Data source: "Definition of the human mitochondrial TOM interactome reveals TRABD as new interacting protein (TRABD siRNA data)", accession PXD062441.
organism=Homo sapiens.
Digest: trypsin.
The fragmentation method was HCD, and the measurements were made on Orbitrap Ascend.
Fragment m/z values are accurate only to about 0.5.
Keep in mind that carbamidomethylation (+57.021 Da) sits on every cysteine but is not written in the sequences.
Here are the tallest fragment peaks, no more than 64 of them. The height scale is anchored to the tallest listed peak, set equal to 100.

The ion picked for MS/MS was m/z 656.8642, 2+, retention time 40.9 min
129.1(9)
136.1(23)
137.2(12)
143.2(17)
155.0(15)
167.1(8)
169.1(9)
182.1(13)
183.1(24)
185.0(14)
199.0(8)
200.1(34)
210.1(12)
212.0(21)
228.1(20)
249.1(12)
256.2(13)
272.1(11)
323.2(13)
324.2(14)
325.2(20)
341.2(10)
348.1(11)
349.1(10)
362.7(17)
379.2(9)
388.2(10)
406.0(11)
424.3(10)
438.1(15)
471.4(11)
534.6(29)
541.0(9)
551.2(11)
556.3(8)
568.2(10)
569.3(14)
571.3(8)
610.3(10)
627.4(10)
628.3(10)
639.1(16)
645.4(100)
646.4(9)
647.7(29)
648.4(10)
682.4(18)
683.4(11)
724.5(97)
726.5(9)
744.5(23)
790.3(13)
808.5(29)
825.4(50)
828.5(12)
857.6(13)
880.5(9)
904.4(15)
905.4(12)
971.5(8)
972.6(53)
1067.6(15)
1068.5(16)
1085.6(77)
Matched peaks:
167.1	y1-H2O
185.0	y1
200.1	a2
210.1	b2-H2O
228.1	b2
256.2	y2
323.2	b3-H2O
324.2	b3-NH3
341.2	b3
362.7	y7²⁺
471.4	b4-NH3
556.3	y5
571.3	b5-H2O
610.3	y6-NH3
627.4	y6
724.5	y7
825.4	y8
972.6	y9
1067.6	y10-H2O
1085.6	y10
Call: QVLFTPATQAAR(+10)
Chance of being right: 99%
Modifications: a heavy SILAC label on R12 | Calculated mass: 1311.7175 Da | Error: -2.7 ppm | Bonds covered: 8 of 11 | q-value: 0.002 | Precursor neutral mass: 1311.714 Da | Stretches of unproven order: Q1-V2, T8-A10